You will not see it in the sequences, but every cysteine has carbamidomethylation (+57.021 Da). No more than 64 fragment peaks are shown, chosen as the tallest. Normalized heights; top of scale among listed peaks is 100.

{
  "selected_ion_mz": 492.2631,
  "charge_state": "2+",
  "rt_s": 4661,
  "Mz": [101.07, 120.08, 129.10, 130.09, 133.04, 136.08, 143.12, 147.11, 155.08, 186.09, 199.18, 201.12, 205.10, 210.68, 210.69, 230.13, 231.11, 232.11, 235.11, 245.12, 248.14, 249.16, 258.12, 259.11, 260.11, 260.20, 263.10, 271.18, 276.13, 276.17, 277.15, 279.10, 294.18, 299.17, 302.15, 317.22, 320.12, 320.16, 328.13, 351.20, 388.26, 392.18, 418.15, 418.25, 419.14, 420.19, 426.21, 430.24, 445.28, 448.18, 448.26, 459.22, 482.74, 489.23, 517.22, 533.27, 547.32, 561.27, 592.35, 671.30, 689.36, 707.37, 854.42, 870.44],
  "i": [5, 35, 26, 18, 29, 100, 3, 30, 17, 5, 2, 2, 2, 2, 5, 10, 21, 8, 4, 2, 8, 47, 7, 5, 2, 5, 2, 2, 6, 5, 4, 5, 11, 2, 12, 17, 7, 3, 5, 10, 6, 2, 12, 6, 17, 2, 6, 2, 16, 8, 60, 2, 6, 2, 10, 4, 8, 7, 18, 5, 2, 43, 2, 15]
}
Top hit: LYDFGAGLK (prob. 99%)
Calculated mass: 982.5124 Da; Explained intensity: 55%; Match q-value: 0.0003; From protein: Laminin subunit alpha-5 (LAMA5, O15230); Location: 3001-3009; Species: Homo sapiens; Observed mass: 982.512 Da
What each peak is:
136.08: immonium Y
249.16: a_2
707.37: y_7
120.08: immonium F
147.11: y_1
129.10: y_1-H2O
592.35: y_6
130.09: y_1-NH3
317.22: y_3
445.28: y_5
870.44: y_8
320.12: internal-DFG
388.26: y_4
276.13: internal-FGA
279.10: internal-YD
260.20: y_2
277.15: b_2
235.11: internal-DF-CO
205.10: internal-FG
299.17: internal-GAGL
392.18: b_3
263.10: internal-DF
689.36: y_7-H2O

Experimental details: Taxonomy: Homo sapiens. Proteolysis was carried out with trypsin. Tandem mass spectra were obtained on Q Exactive HF by means of HCD fragmentation.